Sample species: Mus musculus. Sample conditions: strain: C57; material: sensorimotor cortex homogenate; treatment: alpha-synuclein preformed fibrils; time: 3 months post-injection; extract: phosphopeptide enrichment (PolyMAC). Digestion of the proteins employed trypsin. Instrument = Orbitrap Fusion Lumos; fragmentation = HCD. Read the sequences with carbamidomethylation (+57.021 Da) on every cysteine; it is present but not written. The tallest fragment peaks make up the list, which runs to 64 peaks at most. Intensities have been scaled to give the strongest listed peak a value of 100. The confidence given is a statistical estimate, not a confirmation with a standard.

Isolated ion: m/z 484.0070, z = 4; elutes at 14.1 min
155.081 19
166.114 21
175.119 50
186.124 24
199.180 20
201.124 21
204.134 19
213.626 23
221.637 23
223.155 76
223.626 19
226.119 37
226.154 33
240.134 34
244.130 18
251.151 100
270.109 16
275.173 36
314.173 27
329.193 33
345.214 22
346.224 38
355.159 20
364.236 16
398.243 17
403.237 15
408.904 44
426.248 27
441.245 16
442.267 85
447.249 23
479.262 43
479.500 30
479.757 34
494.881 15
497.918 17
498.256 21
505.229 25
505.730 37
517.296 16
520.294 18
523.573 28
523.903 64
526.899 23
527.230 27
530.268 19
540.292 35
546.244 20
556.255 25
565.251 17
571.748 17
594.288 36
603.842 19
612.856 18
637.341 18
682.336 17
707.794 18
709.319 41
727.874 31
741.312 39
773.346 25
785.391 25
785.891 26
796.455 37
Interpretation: HLLDN(deam)DGKDKPEKPPTK
Confidence: firm
Alternative assignments: none found
Modifications: deamidation on N5
Error: +1.9 ppm
Explained intensity: 55%
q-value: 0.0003
Neutral mass: 1931.999 Da
Peak annotations:
345.214 → y3+
442.267 → y4+
221.637 → y4++
796.455 → y7+
520.294 → y9++
612.856 → y11++
408.904 → y11+++
447.249 → y12+++
727.874 → y13++
785.391 → y14++
251.151 → b2+
364.236 → b3+
479.262 → b4+
240.134 → b4++
594.288 → b5+
709.319 → b6+
355.159 → b6++
505.229 → b9++
682.336 → b12++
497.918 → b13+++
530.268 → b14+++
603.842 → y11-H2O++
346.224 → b3-H2O+
785.891 → b14-H2O++
223.155 → a2+
479.500 → prec-H2O++++
479.757 → prec-NH3++++
186.124 → GK internal
226.154 → KP internal
244.130 → KD internal
498.256 → b13+++ iso1